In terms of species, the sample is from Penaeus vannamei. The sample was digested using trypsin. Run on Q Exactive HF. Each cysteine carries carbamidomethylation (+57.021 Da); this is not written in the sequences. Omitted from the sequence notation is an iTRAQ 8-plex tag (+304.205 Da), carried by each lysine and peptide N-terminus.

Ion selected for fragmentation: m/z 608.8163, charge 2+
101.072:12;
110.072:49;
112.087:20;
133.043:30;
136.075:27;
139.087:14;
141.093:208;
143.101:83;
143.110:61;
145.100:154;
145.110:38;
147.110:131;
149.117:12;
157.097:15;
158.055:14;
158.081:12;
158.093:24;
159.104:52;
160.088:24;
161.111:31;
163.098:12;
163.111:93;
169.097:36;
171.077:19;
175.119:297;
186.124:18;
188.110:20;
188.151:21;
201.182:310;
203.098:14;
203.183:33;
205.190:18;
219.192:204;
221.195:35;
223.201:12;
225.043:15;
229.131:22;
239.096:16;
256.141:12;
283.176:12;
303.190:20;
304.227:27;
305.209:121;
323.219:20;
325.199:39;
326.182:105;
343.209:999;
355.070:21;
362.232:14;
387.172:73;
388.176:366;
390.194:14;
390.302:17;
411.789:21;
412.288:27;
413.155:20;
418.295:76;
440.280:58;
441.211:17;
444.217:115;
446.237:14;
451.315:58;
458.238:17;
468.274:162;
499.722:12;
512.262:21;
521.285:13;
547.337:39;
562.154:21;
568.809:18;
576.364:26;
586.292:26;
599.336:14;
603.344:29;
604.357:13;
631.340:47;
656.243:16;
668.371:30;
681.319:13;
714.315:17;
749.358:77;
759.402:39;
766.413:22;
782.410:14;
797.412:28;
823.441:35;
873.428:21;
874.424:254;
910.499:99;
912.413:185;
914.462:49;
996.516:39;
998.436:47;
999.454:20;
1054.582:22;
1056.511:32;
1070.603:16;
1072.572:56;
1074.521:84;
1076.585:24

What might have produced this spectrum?
YYQDPAR (0.95)

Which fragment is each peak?
m/z 101.072: imm Q
m/z 112.087: imm R-NH3
m/z 136.075: imm Y
m/z 158.093: y1-NH3
m/z 175.119: y1
m/z 229.131: y2-NH3
m/z 325.199: y3-H2O
m/z 326.182: y3-NH3
m/z 343.209: y3
m/z 440.280: a1
m/z 441.211: y4-NH3
m/z 458.238: y4
m/z 468.274: b1
m/z 586.292: y5
m/z 603.344: a2
m/z 631.340: b2
m/z 749.358: y6
m/z 759.402: b3
m/z 874.424: b4

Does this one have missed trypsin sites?
Count: 0.

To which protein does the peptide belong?
Laminin subunit beta-1 (C7M84_007646, A0A423TBN1), residues 311 to 317.

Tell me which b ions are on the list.
b1, b2, b3 and b4.

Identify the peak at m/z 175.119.
m/z 175.119 is due to y1, that is, the last residue (R), charge 1+.